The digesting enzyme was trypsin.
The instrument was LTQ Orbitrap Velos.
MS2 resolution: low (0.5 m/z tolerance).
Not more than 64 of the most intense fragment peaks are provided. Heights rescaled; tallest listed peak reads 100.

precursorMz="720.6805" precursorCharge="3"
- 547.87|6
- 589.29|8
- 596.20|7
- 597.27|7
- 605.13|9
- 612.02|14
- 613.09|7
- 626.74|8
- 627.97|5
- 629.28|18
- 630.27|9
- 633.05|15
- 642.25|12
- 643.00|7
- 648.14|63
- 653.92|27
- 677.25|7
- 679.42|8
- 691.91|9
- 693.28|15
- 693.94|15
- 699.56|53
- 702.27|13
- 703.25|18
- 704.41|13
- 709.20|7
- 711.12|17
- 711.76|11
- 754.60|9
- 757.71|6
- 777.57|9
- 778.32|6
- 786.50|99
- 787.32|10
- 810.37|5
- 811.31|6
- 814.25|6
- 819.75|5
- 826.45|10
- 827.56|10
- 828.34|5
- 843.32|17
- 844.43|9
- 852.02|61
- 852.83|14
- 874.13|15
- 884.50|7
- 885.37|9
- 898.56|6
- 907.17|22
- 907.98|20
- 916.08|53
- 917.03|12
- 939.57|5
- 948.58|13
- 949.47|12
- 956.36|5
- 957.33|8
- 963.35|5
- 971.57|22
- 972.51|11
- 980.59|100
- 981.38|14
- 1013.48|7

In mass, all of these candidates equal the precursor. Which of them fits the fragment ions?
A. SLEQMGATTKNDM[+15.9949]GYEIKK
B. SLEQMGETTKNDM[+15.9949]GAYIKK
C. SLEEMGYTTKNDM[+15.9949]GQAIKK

B fits best.

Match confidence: confident, 99%
Identified fragments: 980.59 = y17²⁺ | 786.50 = y14²⁺ | 852.02 = y15²⁺ | 916.08 = y16²⁺ | 629.28 = b6-NH3 | 693.28 = y12²⁺ | 826.45 = y7 | 630.27 = b6-NH3 iso1 | 589.29 = b5 | 679.42 = y6